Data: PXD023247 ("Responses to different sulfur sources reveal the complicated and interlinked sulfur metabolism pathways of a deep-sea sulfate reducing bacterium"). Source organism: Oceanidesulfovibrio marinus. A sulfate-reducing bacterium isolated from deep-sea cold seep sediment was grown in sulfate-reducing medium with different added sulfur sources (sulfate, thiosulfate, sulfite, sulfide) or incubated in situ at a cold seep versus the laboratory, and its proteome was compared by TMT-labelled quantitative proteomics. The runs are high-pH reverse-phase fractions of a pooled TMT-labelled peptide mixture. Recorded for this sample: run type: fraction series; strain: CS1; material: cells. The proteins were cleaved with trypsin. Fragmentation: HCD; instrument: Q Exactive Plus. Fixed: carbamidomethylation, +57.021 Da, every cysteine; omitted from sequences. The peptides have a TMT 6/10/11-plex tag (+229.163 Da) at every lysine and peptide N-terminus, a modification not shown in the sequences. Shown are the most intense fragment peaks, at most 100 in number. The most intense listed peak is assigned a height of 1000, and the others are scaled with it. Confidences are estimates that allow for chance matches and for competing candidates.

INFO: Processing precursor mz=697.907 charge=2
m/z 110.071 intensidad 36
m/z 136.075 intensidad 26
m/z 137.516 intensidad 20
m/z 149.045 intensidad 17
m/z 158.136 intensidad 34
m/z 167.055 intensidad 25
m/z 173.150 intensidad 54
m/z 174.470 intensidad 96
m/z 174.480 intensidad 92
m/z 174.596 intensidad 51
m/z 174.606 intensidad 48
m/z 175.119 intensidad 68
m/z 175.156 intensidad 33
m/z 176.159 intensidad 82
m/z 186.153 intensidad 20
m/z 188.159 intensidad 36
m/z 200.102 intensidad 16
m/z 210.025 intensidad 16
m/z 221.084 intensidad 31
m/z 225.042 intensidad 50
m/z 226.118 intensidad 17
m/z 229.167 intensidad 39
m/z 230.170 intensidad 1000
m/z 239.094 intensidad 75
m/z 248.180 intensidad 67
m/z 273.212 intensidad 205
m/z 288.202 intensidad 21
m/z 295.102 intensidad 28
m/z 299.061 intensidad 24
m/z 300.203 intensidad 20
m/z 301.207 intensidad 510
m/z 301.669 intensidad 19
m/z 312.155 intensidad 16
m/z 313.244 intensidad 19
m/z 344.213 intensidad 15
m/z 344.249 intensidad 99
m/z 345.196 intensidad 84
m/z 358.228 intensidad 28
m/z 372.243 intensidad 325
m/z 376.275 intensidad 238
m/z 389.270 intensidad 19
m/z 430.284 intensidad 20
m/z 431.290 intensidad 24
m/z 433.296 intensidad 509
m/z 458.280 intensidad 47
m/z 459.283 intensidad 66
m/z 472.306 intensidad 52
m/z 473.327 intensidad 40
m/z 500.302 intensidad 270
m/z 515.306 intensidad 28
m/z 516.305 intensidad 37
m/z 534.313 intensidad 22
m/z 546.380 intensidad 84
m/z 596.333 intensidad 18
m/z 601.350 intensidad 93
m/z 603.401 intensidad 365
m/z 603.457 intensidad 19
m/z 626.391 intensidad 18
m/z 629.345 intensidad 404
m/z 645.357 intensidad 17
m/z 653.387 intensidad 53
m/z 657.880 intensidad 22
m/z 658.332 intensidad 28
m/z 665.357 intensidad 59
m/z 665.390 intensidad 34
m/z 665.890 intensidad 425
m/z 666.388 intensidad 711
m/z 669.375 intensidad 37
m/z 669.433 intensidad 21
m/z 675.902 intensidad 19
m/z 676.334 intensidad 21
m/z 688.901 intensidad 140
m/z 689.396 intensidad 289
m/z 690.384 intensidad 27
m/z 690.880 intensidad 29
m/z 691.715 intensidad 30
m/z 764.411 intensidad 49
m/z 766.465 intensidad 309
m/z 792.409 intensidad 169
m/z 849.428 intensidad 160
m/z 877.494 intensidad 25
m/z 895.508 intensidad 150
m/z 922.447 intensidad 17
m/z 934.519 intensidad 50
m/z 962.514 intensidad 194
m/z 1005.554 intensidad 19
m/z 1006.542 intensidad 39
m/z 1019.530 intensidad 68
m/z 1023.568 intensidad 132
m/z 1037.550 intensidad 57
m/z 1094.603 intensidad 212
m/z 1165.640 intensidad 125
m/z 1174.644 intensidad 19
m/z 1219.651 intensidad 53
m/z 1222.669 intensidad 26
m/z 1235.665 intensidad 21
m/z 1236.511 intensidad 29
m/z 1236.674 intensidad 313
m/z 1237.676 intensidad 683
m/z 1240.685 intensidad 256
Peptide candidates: {"AAQEYGIGK": 0.99}
Calculated monoisotopic mass: 1393.7971 Da
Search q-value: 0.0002
Source protein: GAK system XXXCH domain-containing protein (DQK91_12515, A0A6P1ZH89)
Location: 84-92
Organism: Oceanidesulfovibrio marinus
Order not shown by the fragments: none
Peak labels:
230.170  whole tag
301.207  b1
433.296  y2
629.345  b4
603.401  y4
372.243  b2
766.465  y5
689.396  prec-17^2
500.302  b3
376.275  y1
1094.603  y8
273.212  a1
962.514  b7
792.409  b5
849.428  b6
895.508  y6
688.901  prec-18^2
1023.568  y7
344.249  a2
601.350  a4
546.380  y3
1019.530  b8
472.306  a3
934.519  a7
764.411  a5
1006.542  y7-17
136.075  Y immonium
877.494  y6-18
1005.554  y7-18
200.102  internal AQ